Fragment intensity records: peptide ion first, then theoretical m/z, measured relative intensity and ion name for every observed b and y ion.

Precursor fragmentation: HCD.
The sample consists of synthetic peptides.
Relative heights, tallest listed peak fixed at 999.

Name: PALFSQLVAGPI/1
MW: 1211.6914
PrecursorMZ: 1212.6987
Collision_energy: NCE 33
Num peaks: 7
169.097 759 b2
229.155 422 y2
282.181 740 b3
286.176 369 y3
429.250 410 b4
644.340 999 b6
757.424 665 b7

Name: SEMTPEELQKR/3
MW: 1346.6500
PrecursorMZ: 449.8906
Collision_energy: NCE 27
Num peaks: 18
175.119 24 y1
217.082 223 b2
272.682 5 y4++
303.214 11 y2
337.203 12 y5++
348.122 13 b3
401.725 20 y6++
431.272 28 y3
449.170 12 b4
450.251 999 y7++
500.775 266 y8++
544.357 32 y4
566.295 233 y9++
630.816 25 y10++
673.399 70 y5
802.442 56 y6
899.495 189 y7
1000.542 10 y8

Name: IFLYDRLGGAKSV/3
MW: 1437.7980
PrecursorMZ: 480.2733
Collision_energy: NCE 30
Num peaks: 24
118.086 42 y1
205.118 295 y2
261.160 575 b2
316.192 6 y7++
333.213 88 y3
374.244 19 b3
394.243 48 y8++
404.250 12 y4
404.721 2 b6++
451.756 72 y9++
461.263 18 b7++
461.272 18 y5
518.285 36 b9++
518.293 36 y6
533.288 481 y10++
589.830 999 y11++
631.377 14 y7
661.367 22 b12++
663.364 459 y12++
787.478 24 y8
808.435 11 b6
902.505 51 y9
1065.569 80 y10
1178.653 5 y11

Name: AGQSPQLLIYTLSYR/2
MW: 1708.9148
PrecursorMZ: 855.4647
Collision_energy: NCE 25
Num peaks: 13
257.124 147 b3
344.156 205 b4
639.346 241 y5
683.890 999 y11++
727.406 213 y12++
795.436 164 b8
802.409 468 y6
915.493 587 y7
1028.578 443 y8
1071.583 138 b10
1141.662 157 y9
1366.773 759 y11
1453.805 130 y12

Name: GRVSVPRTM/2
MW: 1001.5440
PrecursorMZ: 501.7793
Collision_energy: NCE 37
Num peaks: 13
150.058 332 y1
214.130 318 b2
251.106 239 y2
252.634 58 y4++
376.730 424 b7++
400.230 144 b4
427.254 101 b8++
473.269 88 y8++
499.299 890 b5
504.260 664 y4
603.328 168 y5
690.360 999 y6
789.429 809 y7

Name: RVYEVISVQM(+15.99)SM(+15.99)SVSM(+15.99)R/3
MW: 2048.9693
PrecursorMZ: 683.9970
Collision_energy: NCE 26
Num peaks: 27
175.119 230 y1
380.721 68 b6++
409.186 663 y3
415.181 131 y7++
424.237 274 b7++
473.771 60 b8++
488.698 331 y8++
508.255 141 y4
537.801 87 b9++
548.283 318 b4
552.728 355 y9++
595.287 504 y5
602.262 132 y10++
611.318 335 b10++
645.778 71 y11++
647.351 980 b5
702.320 59 y12++
742.322 216 y6
760.435 999 b6
829.354 683 y7
847.467 691 b7
946.536 801 b8
976.390 607 y8
1074.594 414 b9
1104.448 391 y9
1221.630 104 b10
1290.549 73 y11

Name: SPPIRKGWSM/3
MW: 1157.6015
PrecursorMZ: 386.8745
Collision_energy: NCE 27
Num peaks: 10
150.058 127 y1
185.092 134 b2
237.090 57 y2
282.145 117 b3
461.767 61 b8++
487.766 999 y8++
536.292 226 y9++
764.387 32 y6
877.471 23 y7
974.524 28 y8

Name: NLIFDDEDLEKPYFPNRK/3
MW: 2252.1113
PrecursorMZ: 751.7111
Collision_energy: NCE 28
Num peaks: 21
147.113 22 y1
228.134 275 b2
341.218 191 b3
461.251 29 y7++
514.310 89 y4
525.298 30 y8++
589.819 11 y9++
646.362 40 y10++
661.378 35 y5
703.875 34 y11++
768.396 68 y12++
824.441 23 y6
825.910 114 y13++
883.423 241 y14++
921.494 311 y7
956.957 999 y15++
1013.499 621 y16++
1049.589 73 y8
1070.042 11 y17++
1178.632 39 y9
1291.716 25 y10

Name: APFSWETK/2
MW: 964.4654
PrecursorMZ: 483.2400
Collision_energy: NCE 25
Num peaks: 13
147.113 78 y1
169.097 166 b2
248.160 104 y2
316.166 29 b3
377.203 27 y3
399.195 75 y6++
403.198 19 b4
447.721 999 y7++
563.282 62 y4
650.314 199 y5
718.320 21 b6
797.383 382 y6
894.436 54 y7

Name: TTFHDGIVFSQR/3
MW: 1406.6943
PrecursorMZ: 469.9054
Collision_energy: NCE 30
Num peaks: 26
175.119 74 y1
195.608 8 y3++
203.103 36 b2
269.143 61 y4++
301.632 1 b5++
303.178 66 y2
318.677 17 y5++
330.143 12 b6++
386.685 8 b7++
390.210 519 y3
436.219 5 b8++
487.230 35 b4
529.773 70 y9++
537.278 999 y4
602.257 38 b5
603.307 38 y10++
617.299 2 b11++
636.346 282 y5
653.831 18 y11++
659.278 221 b6
749.430 8 y6
772.362 319 b7
806.452 38 y7
871.431 62 b8
921.479 62 y8
1058.538 5 y9